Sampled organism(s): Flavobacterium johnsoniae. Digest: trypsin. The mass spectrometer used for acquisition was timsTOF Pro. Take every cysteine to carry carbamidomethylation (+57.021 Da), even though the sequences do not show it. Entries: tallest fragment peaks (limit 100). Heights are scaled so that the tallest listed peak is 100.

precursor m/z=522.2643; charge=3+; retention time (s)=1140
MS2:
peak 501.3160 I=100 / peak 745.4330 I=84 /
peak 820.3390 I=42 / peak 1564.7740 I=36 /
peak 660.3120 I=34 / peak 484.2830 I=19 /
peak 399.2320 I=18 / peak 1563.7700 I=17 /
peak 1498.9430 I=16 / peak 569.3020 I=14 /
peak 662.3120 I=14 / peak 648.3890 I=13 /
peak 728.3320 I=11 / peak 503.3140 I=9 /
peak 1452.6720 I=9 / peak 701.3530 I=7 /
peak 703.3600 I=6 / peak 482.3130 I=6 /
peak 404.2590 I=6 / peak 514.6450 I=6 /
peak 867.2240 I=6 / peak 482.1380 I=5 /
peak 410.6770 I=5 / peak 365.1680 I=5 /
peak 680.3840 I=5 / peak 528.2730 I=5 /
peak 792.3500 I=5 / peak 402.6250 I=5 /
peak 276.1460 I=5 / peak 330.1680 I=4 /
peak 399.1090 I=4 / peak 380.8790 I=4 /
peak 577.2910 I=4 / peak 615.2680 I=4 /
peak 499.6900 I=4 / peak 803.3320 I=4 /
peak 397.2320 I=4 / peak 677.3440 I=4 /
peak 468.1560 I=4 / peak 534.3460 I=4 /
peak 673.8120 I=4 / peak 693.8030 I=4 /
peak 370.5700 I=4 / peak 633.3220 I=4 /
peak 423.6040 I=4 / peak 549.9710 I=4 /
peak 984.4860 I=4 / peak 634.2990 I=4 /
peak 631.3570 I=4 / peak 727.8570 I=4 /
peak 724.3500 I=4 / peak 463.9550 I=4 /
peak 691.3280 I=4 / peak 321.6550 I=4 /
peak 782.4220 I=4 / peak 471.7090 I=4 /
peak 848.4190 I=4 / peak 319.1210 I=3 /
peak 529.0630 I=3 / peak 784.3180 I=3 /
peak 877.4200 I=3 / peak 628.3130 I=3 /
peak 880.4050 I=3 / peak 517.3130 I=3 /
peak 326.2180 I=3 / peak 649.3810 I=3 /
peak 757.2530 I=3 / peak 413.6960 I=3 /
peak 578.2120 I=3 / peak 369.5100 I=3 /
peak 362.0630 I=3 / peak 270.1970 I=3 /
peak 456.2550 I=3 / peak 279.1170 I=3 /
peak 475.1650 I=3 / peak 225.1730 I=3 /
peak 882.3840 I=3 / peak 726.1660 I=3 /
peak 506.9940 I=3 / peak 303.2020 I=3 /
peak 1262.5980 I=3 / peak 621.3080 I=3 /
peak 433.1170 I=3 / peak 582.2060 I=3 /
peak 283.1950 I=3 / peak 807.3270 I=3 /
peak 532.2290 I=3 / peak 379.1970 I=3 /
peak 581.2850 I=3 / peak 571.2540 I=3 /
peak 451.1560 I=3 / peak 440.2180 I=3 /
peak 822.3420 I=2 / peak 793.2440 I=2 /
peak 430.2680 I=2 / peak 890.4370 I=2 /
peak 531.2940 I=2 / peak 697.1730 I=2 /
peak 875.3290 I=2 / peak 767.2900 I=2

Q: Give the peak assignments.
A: y3 (404.26), y4 (501.32), y5 (648.39), y6 (745.43), b2 (270.20), b3 (399.23), b5 (660.31), b6 (820.34), b6^2 (410.68), y4-NH3 (484.28), y5-NH3 (631.36), b5-H2O^2 (321.66), b6-NH3 (803.33), a6 (792.35), p (1564.77)

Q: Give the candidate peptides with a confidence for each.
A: RLETCCPFPTKR, probability 99%

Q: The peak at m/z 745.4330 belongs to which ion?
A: m/z 745.4330 is identified as y6, representing the last 6 residues (PFPTKR), charge 1+.

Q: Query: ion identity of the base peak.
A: m/z 501.3160: y4, the last 4 residues (PTKR), charge 1+.

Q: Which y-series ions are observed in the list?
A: y3, y4, y5 and y6.

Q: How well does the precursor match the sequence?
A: The m/z calculates to 522.2623, so the error is +3.9 ppm.